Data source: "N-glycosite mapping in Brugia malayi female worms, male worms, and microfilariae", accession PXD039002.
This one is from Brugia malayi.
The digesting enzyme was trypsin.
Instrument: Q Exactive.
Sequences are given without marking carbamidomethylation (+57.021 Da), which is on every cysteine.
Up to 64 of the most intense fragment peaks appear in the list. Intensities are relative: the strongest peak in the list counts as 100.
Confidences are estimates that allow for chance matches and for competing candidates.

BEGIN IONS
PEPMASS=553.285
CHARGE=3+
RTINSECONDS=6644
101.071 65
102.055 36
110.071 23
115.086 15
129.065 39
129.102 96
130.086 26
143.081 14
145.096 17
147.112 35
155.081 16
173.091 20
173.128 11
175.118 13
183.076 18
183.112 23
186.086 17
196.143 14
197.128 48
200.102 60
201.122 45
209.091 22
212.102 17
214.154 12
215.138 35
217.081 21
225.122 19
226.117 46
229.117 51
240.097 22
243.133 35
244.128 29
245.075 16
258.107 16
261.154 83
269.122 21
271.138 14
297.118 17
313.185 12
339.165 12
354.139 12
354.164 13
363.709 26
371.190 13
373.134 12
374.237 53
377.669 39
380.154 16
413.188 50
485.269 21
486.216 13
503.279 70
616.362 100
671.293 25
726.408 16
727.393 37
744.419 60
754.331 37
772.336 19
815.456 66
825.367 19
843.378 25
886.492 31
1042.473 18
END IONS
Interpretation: LDEQGGATAAQIEINK (prob. 0.50); alternatively LDEQGGATAAQIELNK (prob. 0.50)
I/L variants: identical fragment masses.
Neutral mass: 1656.833 Da
Fragment assignments for the first candidate:
147.112 → y1
261.154 → y2
374.237 → y3
503.279 → y4
616.362 → y5
744.419 → y6
815.456 → y7
886.492 → y8
229.117 → b2
486.216 → b4
671.293 → b7
772.336 → b8
843.378 → b9
1042.473 → b11
129.102 → y1-18
130.086 → y1-17
244.128 → y2-17
485.269 → y4-18
726.408 → y6-18
727.393 → y6-17
363.709 → y6-18^2
754.331 → b8-18
825.367 → b9-18
201.122 → a2
115.086 → int. AA-28
129.065 → int. GA
143.081 → int. AA
145.096 → int. AT-28
155.081 → int. AT-18
173.091 → int. AT
186.086 → int. QG
200.102 → int. AQ
215.138 → int. IE-28
217.081 → int. DE-28
225.122 → int. IE-18
240.097 → int. EQ-18
243.133 → int. IE
245.075 → int. DE
258.107 → int. EQ
271.138 → int. AAQ
313.185 → int. AQI
371.190 → int. QIE
373.134 → int. DEQ
101.071 → imm(Q)
102.055 → imm(E)